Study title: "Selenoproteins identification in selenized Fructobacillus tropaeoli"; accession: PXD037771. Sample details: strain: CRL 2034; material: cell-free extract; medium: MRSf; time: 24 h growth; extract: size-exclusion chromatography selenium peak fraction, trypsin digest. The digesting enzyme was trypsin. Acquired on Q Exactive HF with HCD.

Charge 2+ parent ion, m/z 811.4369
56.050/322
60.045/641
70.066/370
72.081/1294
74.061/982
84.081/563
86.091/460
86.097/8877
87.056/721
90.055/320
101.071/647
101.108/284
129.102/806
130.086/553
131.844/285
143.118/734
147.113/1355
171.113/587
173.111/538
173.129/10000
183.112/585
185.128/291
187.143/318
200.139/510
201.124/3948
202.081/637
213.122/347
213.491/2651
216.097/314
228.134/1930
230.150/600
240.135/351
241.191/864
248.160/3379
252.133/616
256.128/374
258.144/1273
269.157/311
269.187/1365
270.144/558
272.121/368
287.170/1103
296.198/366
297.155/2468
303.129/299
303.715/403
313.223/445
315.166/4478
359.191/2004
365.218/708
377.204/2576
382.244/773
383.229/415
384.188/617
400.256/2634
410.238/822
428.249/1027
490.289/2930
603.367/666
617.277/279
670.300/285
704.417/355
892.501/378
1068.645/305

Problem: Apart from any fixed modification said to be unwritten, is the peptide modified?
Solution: No, none.

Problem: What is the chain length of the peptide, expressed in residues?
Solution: Peptide length = 16 residues.

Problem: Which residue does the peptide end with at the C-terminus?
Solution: Lysine (K)

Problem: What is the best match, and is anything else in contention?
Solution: SLGGLSNTSTTIIETK [high, 99%]

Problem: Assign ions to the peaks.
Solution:
147.113 y1
248.160 y2
377.204 y3
490.289 y4
603.367 y5
704.417 y6
892.501 y8
201.124 b2
258.144 b3
315.166 b4
428.249 b5
129.102 y1-H2O
130.086 y1-NH3
359.191 y3-H2O
183.112 b2-H2O
240.135 b3-H2O
297.155 b4-H2O
410.238 b5-H2O
60.045 a1
173.129 a2
230.150 a3
287.170 a4
400.256 a5
143.118 internal-LG-CO
171.113 internal-LG
202.081 internal-SN
216.097 internal-NT
228.134 internal-LGG
303.129 internal-SNT
74.061 T immonium
84.081 K-NH3 immonium
86.097 L/I immonium
87.056 N immonium
101.108 K immonium

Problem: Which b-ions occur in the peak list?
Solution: b2, b3, b4 and b5.

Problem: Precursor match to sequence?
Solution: Expected m/z 811.4358; deviation +1.4 ppm.